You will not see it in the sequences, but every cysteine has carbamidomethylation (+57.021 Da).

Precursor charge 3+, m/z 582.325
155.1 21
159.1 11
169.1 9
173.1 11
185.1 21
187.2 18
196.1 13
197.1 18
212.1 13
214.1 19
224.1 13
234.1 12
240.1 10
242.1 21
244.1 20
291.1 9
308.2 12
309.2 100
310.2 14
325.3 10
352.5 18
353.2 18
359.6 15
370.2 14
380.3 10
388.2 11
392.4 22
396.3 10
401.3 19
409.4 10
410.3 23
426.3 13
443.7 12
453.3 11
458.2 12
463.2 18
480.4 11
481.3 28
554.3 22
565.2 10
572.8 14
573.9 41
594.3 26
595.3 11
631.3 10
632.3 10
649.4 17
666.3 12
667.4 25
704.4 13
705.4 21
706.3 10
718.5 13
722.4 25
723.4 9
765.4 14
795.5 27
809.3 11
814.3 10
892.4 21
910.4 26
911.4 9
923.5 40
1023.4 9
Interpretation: K[+8.0142]PLTSNCTIQIATPGK[+8.0142] (99%)
Mods: a heavy SILAC label on K1 and a heavy SILAC label on K16 | Molecular formula: C62[13C]12H129N17[15N]4O24S | Explained intensity: 40% | Bonds covered: 11 of 15 | Protein match: WD repeat-containing protein 43 (WDR43, Q15061) | Protein's organism: Homo sapiens | Order taken from the database: K1-P2, L3-N6
Annotation: 309.2 (y3), 481.3 (y5), 594.3 (y6), 910.4 (b8), 722.4 (y7), 410.3 (y4), 705.4 (y7-NH3), 892.4 (b8-H2O), 155.1 (y1), 463.2 (y5-H2O), 649.4 (b6 or y12++), 212.1 (y2), 704.4 (y7-H2O), 234.1 (b2), 595.3 (y6 isotope), 809.3 (b7), 325.3 (b6++), 706.3 (y7-NH3 isotope), 911.4 (b8 isotope), 1023.4 (b9), 723.4 (y7 isotope), 291.1 (y3-H2O)

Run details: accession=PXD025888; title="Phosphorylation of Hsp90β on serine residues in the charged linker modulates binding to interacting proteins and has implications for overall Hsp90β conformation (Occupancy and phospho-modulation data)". Organism of origin: Homo sapiens. The data come from Orbitrap Fusion. Fragments were measured at unit resolution, so match them within 0.5 m/z.